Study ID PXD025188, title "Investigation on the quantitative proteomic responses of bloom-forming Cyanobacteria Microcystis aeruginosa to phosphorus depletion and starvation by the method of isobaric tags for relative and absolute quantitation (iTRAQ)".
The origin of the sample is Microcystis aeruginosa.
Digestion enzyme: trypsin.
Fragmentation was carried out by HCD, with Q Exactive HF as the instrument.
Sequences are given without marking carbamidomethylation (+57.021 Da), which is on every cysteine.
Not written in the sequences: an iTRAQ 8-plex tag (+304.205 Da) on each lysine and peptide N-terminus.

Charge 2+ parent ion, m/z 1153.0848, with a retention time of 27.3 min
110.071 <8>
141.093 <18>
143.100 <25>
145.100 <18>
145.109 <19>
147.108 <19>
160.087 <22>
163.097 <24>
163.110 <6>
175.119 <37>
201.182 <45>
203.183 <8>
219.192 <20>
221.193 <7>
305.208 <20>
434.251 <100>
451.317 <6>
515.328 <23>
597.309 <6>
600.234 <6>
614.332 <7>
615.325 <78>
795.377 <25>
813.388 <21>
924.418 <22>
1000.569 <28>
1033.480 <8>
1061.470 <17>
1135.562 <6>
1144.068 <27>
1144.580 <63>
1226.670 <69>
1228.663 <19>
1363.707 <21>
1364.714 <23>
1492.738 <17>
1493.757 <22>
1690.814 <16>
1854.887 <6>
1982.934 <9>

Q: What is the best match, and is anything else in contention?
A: EYTDEHPEGTVVEQLVR
Confidence: near certain, 99%
Other possibilities: n/a

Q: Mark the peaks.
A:
- y1, 175.12
- y4, 515.33
- y9, 1000.57
- y11, 1226.67
- y12, 1363.71
- y13, 1492.74
- b1, 434.25
- b2, 597.31
- b4, 813.39
- y15-H2O, 1690.81
- y16-NH3, 1854.89
- b4-H2O, 795.38
- b5-H2O, 924.42
- b6-H2O, 1061.47
- prec-H2O 2+, 1144.07
- prec-NH3 2+, 1144.58
- imm H, 110.07
- tag ion, 305.21
- y12 13C, 1364.71

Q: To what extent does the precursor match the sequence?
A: Since the calculated m/z is 1153.0843, the error works out to +0.4 ppm.

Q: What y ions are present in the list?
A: y1, y4, y9, y11, y12 and y13.

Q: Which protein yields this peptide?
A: Protein GrpE (grpE, B0JN66), residues 184 to 200.

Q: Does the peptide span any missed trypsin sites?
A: The peptide contains none.